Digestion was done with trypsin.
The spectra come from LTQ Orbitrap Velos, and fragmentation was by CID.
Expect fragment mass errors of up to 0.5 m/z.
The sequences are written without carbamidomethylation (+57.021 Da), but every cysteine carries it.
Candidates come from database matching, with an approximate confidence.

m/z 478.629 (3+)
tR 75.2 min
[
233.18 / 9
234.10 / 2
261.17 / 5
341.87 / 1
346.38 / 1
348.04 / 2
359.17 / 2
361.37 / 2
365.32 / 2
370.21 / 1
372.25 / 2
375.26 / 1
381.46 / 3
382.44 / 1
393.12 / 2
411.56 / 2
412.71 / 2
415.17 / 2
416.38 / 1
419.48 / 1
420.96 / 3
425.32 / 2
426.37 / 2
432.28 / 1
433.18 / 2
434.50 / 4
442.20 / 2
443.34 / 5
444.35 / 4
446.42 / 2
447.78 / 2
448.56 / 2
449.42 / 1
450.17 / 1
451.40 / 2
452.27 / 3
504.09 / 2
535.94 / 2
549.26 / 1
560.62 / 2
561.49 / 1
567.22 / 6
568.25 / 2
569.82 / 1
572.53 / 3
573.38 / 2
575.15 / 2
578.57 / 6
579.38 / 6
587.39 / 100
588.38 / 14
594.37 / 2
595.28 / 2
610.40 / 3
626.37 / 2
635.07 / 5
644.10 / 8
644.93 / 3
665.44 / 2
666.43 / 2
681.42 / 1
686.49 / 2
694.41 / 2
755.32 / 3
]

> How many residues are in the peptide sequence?
The peptide is 12 residues long.

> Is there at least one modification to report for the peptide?
Yes, record a heavy SILAC label on K5 and a heavy SILAC label on K12.

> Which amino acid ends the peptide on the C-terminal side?
That is lysine (K).

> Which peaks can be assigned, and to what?
381.46 [y3] | 587.39 [y10²⁺] | 644.10 [y11²⁺] | 261.17 [b2] | 233.18 [a2]

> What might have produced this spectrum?
FLSQK(+8.01)QDVVLIK(+8.01) - 0.98

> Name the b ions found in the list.
b2.

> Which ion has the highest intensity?
The m/z 587.39 peak is y10²⁺, meaning the last 10 residues (SQKQDVVLIK), charge 2+.

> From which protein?
Microtubule-actin cross-linking factor 1, isoforms 6/7 (MACF1, O94854), residues 2638 to 2649.